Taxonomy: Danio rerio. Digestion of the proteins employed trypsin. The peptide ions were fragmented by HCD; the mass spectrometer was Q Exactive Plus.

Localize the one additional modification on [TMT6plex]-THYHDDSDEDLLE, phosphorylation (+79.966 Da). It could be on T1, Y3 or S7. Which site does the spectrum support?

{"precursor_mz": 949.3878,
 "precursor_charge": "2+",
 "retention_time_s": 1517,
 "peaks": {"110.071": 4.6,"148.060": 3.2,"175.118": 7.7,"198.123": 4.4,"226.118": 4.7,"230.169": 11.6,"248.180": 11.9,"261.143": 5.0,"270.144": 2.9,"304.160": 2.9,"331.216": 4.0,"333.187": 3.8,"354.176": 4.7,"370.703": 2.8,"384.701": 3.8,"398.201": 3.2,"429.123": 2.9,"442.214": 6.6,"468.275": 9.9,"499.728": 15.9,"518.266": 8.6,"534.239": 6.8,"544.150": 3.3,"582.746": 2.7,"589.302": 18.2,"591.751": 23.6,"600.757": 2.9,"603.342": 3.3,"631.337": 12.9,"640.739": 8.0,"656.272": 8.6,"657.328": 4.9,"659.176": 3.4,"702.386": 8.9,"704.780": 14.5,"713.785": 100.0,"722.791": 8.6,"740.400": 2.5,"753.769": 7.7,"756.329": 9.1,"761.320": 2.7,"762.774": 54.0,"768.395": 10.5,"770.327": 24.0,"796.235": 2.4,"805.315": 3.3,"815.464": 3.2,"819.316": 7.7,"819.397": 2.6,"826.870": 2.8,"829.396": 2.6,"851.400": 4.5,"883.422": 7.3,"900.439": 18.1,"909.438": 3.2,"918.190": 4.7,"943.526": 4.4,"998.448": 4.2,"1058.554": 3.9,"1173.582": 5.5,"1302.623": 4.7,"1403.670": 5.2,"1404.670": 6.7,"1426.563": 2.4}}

The residue carrying it is S7: [TMT6plex]-THYHDDS[Phospho]DEDLLE. The ions b6(2+) at 499.728, b3 at 631.337 and b4 at 768.395 fit S7 and not Y3. The signal assigned to b6(2+) at 499.728, b3 at 631.337 and b4 at 768.395 is compatible with S7 and not with T1.

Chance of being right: 99%
Ions assigned: immonium H 110.071 | y1 148.060 | intact tag 230.169 | y2 261.143 | b1 331.216 | b2 468.275 | b6(2+) 499.728 | b7-H3PO4(2+) 534.239 | b8-H3PO4(2+) 591.751 | a3 603.342 | b3 631.337 | b8(2+) 640.739 | b9-H3PO4(2+) 656.272 | b10-H3PO4(2+) 713.785 | a4 740.400 | b10-H2O(2+) 753.769 | b10(2+) 762.774 | b4 768.395 | b11-H3PO4(2+) 770.327 | b11(2+) 819.316 | b12-H3PO4(2+) 826.870 | b5 883.422 | b6 998.448 | b10-H3PO4 1426.563